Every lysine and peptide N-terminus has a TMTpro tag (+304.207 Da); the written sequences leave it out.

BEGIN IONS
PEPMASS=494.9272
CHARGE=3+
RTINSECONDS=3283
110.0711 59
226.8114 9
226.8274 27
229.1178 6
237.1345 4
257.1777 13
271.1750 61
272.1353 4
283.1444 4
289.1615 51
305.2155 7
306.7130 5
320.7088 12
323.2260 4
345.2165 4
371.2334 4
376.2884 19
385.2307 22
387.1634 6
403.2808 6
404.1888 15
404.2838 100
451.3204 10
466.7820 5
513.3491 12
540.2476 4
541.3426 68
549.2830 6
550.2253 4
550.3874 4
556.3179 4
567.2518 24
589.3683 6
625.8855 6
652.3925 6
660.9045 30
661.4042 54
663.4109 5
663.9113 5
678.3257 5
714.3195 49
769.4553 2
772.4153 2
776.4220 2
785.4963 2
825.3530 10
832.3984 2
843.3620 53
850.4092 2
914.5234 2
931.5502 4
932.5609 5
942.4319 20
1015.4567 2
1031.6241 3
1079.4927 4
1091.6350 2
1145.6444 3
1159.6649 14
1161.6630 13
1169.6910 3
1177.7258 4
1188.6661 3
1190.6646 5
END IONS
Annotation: b1 = 404.2838, b2 = 541.3426, b2^2 = 271.1750, immonium H = 110.0711, y7 = 843.3620, y3 = 289.1615, y6 = 714.3195, y5 = 567.2518, b4^2 = 385.2307, y8 = 942.4319, a1 = 376.2884, y4 = 404.1888, b3^2 = 320.7088, a2 = 513.3491, y7-H2O = 825.3530, cleaved tag = 305.2155, y4-NH3 = 387.1634, internal VE = 229.1178, y9 = 1079.4927, y3-NH3 = 272.1353, internal HV = 237.1345, y9^2 = 540.2476, y5-NH3 = 550.2253, b4 = 769.4553
Candidate sequences:
- VHVEFYDGGR, high
PTMs: only the fixed ones; Elemental formula: C61[13C]7H100N16[15N]2O19; Monoisotopic mass: 1481.7588 Da; Bond coverage: 7 of 9; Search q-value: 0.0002; Source protein: DNA mismatch repair protein MutL (mutL, Q6MMR0); Location: 47-56; Protein's organism: Bdellovibrio bacteriovorus; Residues the ladder does not order: G8-R10

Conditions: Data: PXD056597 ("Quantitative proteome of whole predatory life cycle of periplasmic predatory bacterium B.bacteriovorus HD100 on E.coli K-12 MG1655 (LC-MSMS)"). The sample material stems from Bdellovibrio bacteriovorus HD100. Conditions of this sample: strain: HD100 and K-12 MG1655; material: cell pellet; genotype: wild type; medium: Ca/HEPES buffer. The peptides come from proteins digested with trypsin. The data come from Orbitrap Fusion Lumos.